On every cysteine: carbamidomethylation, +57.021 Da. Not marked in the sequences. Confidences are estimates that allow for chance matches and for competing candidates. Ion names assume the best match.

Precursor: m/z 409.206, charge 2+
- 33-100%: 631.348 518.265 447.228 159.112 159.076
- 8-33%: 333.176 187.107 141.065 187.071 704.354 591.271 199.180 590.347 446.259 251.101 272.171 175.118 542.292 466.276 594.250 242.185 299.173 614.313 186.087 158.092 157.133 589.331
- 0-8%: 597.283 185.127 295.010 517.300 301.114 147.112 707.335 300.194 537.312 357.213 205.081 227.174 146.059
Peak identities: {"159.076": "a2", "187.071": "b2", "205.081": "y2", "299.173": "int NAL", "301.114": "b3", "333.176": "y3", "357.213": "int LKD", "446.259": "y4", "517.300": "y5", "614.313": "y6-NH3"}
Likeliest peptide: GENALKDA
Match confidence: 99%
Modified residues: none; Chemical formula: C33H56N10O14; Calculated mass: 816.3977 Da; Share of listed intensity explained: 21%; Termini: one end was not made by the enzyme

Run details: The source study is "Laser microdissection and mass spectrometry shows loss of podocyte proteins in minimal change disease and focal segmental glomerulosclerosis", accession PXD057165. Biological source: Homo sapiens. Sample details: material: kidney glomeruli (laser-microdissected, FFPE biopsy); clinical group: control (time zero kidney transplant). Peptides were produced with trypsin as the protease. Spectra were acquired on Q Exactive.